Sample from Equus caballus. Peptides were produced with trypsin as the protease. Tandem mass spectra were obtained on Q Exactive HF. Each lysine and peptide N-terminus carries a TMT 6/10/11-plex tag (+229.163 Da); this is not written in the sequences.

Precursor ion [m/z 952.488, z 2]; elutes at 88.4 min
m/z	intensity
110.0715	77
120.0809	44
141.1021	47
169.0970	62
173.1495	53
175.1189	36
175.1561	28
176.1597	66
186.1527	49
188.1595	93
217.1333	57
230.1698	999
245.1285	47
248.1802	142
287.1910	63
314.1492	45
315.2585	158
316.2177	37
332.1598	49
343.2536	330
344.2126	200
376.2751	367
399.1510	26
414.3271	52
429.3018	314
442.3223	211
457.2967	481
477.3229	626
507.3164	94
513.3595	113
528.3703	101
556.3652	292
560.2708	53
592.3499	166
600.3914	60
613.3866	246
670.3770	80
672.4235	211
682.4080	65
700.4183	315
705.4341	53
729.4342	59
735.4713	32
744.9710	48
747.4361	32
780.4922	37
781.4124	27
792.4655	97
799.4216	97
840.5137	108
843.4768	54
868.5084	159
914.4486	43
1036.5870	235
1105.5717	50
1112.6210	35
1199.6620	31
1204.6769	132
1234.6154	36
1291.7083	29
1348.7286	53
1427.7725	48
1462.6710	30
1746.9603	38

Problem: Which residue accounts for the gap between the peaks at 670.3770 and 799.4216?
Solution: gap=129.0446; residue=glutamate (E); residue mass=129.0426

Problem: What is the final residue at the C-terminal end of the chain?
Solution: K = lysine.

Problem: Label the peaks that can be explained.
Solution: 376.28 y1 +K; 507.32 y2 +M; 670.38 y3 +Y; 799.42 y4 +E; 914.45 y5 +D; 1462.67 y10; 343.25 b1 +L; 442.32 b2 +V; 513.36 b3 +A; 600.39 b4 +S; 729.43 b5 +E; 843.48 b6 +N; 1105.57 b8 +FD; 1234.62 b9 +E; 781.41 y4-H2O; 315.26 a1; 414.33 a2; 120.08 immonium F; 230.17 tag ion

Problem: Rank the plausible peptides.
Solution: LVASENFDEYMK - 0.99
Probably mixed in: GGLVGSPAPFSIDTK [z=2] - 344.21 b2; 457.30 b3; 477.32 y2; 556.37 b4; 592.35 y3; 613.39 b5; 700.42 b6; 705.43 y4; 792.47 y5; 868.51 b8; 1036.59 y7; 1199.66 b11; 1204.68 y9; 1291.71 y10; 1348.73 y11; 1427.77 b13